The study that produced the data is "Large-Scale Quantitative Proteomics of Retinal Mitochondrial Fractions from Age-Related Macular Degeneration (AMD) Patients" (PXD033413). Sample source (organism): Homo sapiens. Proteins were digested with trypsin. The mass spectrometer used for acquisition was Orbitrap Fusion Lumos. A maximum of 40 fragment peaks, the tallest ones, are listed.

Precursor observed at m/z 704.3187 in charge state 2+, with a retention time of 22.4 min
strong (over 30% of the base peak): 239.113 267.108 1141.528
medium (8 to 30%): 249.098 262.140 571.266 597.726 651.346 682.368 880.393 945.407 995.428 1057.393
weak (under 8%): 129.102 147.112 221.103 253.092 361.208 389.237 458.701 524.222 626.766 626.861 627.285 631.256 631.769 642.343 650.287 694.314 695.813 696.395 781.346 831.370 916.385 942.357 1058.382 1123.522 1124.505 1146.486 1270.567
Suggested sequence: HEPVNHSDMVDK
Confidence in the match: 0.99
Next best: none found
PTMs: none
Elemental formula: C58H90N18O21S
Monoisotopic mass: 1406.6249 Da
Mass error: -1.4 ppm
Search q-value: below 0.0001
From protein: Unconventional myosin-VIIa (MYO7A, Q13402)
Position in protein: 934-945
Labelled peaks: y1 at 147.112, y2 at 262.140, y3 at 361.208, y6 at 694.314, y7 at 831.370, y8 at 945.407, y10 at 1141.528, y10²⁺ at 571.266, y11 at 1270.567, b2 at 267.108, b8 at 916.385, b8²⁺ at 458.701, b9²⁺ at 524.222, b10 at 1146.486, b11²⁺ at 631.256, y1-H2O at 129.102, y10-H2O at 1123.522, y10-NH3 at 1124.505, y11-NH3²⁺ at 627.285, b2-H2O at 249.098, a2 at 239.113, prec-NH3²⁺ at 695.813, int PVNHSD at 650.287